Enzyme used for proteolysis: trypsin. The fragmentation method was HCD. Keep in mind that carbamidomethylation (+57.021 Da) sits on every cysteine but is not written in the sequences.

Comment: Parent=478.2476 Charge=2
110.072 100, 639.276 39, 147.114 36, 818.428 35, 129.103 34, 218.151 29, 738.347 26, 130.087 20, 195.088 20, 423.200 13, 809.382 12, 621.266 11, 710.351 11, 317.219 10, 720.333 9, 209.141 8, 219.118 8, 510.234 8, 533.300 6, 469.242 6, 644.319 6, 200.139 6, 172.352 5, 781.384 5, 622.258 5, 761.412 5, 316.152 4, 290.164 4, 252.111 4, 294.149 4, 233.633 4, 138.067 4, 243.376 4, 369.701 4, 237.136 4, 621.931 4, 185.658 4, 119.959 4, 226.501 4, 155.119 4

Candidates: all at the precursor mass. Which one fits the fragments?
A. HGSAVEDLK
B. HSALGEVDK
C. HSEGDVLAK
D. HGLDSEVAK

HGLDSEVAK, option D.

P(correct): 99%
Peak annotations: 110.072 = immonium H; 639.276 = b6; 147.114 = y1; 818.428 = y8; 129.103 = y1-18; 218.151 = y2; 738.347 = b7; 130.087 = y1-17; 195.088 = b2; 423.200 = b4; 809.382 = b8; 621.266 = b6-18; 710.351 = a7; 317.219 = y3; 720.333 = b7-18; 510.234 = b5; 533.300 = y5; 469.242 = parent-18^2; 200.139 = y2-18; 781.384 = a8; 761.412 = y7; 316.152 = y6-17^2; 290.164 = b3-18